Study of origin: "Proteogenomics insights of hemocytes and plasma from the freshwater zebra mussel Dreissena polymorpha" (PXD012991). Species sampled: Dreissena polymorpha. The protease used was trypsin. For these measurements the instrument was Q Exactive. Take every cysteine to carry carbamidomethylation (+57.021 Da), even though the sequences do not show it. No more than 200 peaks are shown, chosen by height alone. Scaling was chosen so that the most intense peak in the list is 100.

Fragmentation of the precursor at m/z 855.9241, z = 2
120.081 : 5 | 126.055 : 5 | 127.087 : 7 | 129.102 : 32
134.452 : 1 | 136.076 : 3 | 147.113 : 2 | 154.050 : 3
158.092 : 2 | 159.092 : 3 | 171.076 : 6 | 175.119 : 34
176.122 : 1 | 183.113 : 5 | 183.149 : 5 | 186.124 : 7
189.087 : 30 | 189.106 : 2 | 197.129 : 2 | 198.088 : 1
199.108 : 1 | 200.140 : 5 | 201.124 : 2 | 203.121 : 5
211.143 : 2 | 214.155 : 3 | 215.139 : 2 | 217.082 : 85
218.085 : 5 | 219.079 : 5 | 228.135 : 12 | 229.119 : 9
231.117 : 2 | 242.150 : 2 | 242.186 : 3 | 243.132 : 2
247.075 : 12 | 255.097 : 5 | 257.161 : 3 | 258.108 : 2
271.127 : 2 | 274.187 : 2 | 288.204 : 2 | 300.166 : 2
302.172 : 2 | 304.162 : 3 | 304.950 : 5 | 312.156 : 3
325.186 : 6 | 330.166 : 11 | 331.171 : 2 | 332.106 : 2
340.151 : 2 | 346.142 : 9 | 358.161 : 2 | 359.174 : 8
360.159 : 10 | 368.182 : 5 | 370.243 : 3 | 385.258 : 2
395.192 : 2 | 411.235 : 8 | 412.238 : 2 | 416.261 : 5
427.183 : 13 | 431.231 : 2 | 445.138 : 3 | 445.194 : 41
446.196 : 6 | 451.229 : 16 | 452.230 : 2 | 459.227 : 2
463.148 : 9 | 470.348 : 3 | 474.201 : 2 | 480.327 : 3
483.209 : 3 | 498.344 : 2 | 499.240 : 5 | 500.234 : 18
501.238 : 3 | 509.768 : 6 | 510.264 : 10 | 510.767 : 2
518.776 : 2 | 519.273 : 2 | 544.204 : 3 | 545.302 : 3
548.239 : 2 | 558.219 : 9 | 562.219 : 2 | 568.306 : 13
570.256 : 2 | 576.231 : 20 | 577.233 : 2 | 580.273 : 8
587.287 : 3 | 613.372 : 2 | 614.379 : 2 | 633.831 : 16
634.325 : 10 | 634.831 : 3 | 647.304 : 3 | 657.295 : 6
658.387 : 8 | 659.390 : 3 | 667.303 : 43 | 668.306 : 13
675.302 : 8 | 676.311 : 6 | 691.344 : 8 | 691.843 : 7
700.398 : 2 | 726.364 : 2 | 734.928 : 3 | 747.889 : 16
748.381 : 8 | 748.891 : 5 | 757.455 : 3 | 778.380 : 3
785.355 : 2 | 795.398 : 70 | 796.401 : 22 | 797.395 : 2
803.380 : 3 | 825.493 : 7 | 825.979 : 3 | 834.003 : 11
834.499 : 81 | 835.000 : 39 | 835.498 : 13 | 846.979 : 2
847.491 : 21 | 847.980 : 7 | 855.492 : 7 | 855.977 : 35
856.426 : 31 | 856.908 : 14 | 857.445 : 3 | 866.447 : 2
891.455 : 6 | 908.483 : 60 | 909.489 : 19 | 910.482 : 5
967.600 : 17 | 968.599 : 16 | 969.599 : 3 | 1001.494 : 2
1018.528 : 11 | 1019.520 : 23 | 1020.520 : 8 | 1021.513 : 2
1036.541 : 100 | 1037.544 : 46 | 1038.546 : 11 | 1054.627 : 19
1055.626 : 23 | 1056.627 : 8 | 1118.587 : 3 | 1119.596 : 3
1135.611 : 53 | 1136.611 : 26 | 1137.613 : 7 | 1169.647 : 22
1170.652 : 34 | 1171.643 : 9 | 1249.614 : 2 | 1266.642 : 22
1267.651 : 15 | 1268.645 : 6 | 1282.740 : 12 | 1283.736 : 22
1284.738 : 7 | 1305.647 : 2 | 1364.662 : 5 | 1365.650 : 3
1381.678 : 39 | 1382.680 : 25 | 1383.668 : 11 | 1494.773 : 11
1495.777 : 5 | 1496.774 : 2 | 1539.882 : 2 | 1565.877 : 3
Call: SEIDMVQIKSEFER (99%)
Modifications: none; Calculated monoisotopic mass: 1709.8294 Da; Error: +2.5 ppm; Share of listed intensity explained: 61%; Protein: Annexin (DPMN_098065, A0A9D4R6A9); Position in protein: 286-299; Species: Dreissena polymorpha
Fragment ions: 120.081 is imm(F); 158.092 is y1-NH3; 175.119 is y1; 176.122 is y1 isotope; 189.087 is a2; 200.140 is VQ-CO internal; 201.124 is ID-CO internal; 203.121 is MV-CO internal; 214.155 is QI-CO internal; 215.139 is EI-CO internal; 217.082 is b2; 218.085 is b2 isotope; 219.079 is DM-CO internal; 228.135 is VQ internal; 229.119 is ID internal; 231.117 is MV internal; 242.150 is QI internal; 242.186 is IK internal; 243.132 is EI internal; 247.075 is DM internal; 302.172 is a3; 304.162 is y2; 312.156 is b3-H2O; 330.166 is b3; 331.171 is b3 isotope; 340.151 is EID-H2O internal; 346.142 is DMV internal; 358.161 is EID internal; 359.174 is MVQ internal; 360.159 is IDM internal; 370.243 is QIK internal; 427.183 is b4-H2O; 445.194 is b4; 446.196 is b4 isotope; 451.229 is y3; 452.230 is y3 isotope; 459.227 is IDMV internal; 474.201 is DMVQ internal; 509.768 is y8-H2O++; 510.264 is y8-NH3++; 510.767 is y8-NH3++ isotope; 518.776 is y8++; 519.273 is y8++ isotope; 548.239 is a5; 558.219 is b5-H2O; 568.306 is y9++; 576.231 is b5; 577.233 is b5 isotope; 580.273 is y4; 633.831 is y10++; 647.304 is a6; 657.295 is b6-H2O; 667.303 is y5; 668.306 is y5 isotope; 675.302 is b6; 676.311 is b6 isotope; 691.344 is y11++; 691.843 is y11++ isotope; 747.889 is y12++; 778.380 is y6-NH3; 785.355 is b7-H2O; 795.398 is y6; 796.401 is y6 isotope; 891.455 is y7-NH3; 908.483 is y7; 909.489 is y7 isotope; 1018.528 is y8-H2O; 1019.520 is y8-NH3; 1020.520 is y8-NH3 isotope; 1036.541 is y8; 1037.544 is y8 isotope; 1038.546 is y8 2nd isotope; 1118.587 is y9-NH3; 1119.596 is y9-NH3 isotope; 1135.611 is y9; 1136.611 is y9 isotope; 1137.613 is y9 2nd isotope; 1249.614 is y10-NH3; 1266.642 is y10; 1267.651 is y10 isotope; 1268.645 is y10 2nd isotope; 1364.662 is y11-NH3; 1381.678 is y11; 1382.680 is y11 isotope; 1494.773 is y12; 1495.777 is y12 isotope; 1496.774 is y12 2nd isotope